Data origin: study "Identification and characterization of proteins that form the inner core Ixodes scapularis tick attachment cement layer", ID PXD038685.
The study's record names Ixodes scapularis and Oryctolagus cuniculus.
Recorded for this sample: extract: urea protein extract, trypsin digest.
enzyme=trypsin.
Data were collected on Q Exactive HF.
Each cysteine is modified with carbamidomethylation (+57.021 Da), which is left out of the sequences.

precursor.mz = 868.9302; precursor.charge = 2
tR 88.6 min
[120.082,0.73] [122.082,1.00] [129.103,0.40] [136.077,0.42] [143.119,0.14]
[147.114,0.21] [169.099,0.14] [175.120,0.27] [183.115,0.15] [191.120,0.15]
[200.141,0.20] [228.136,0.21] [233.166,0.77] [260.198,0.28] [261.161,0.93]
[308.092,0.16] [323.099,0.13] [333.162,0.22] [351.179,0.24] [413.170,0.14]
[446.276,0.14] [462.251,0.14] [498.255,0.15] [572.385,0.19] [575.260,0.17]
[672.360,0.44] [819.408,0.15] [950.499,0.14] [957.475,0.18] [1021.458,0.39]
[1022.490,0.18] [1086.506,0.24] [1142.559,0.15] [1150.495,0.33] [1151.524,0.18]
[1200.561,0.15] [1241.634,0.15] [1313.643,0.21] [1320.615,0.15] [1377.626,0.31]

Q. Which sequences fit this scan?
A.
  IFVGGLESDM[Oxidation]PEADIK (confidence 0.99)

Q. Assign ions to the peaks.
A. 147.114 [y1 +K], 260.198 [y2 +I], 672.360 [y6], 1021.458 [y9 +SDM[Oxidation]], 1150.495 [y10 +E], 1320.615 [y12 +GL], 1377.626 [y13 +G], 261.161 [b2 +IF], 129.103 [y1-H2O], 1086.506 [y10-CH4SO], 233.166 [a2], 228.136 [int GGL], 413.170 [int PEAD], 120.082 [Imm-F]

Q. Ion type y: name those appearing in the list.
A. y1, y2, y6, y9, y10, y12 and y13.